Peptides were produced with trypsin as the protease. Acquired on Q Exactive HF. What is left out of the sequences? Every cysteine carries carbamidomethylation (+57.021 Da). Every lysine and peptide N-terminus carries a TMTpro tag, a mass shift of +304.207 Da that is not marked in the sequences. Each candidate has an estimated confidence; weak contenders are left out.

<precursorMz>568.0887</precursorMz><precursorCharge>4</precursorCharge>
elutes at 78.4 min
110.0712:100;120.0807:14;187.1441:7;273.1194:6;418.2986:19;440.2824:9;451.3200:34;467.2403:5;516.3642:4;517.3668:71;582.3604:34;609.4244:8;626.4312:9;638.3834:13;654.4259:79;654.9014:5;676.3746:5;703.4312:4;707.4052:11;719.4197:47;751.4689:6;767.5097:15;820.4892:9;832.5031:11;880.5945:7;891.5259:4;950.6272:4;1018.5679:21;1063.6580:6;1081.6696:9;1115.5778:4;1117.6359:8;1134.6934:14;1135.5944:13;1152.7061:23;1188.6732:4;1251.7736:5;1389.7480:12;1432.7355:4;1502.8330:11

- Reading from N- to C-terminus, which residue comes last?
  Lysine, written K.

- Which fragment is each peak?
  y1 +K 451.3200, y2 +M 582.3604, y3 +H 719.4197, y4 +I 832.5031, y6 +GE 1018.5679, y7 +V 1117.6359, y8 +A 1188.6732, y10 +SN 1389.7480, y11 +L 1502.8330, b1 +I 418.2986, b2 +V 517.3668, b3 +H 654.4259, b4 +I 767.5097, b5 +L 880.5945, b7 +SN 1081.6696, b8 +A 1152.7061, b9 +V 1251.7736, b10^2 +G 654.9014, b7-H2O 1063.6580, b8-H2O 1134.6934, a3 626.4312, int(SNA) 273.1194, immonium H 110.0712

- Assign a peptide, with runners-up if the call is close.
  IVHILSNAVGEIHMK (99%)

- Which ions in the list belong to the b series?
  b1, b2, b3, b4, b5, b7, b8, b9 and b10.

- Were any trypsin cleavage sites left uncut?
  No missed cleavages.

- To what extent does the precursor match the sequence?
  That is an error of -0.7 ppm, since the calculated m/z is 568.0891.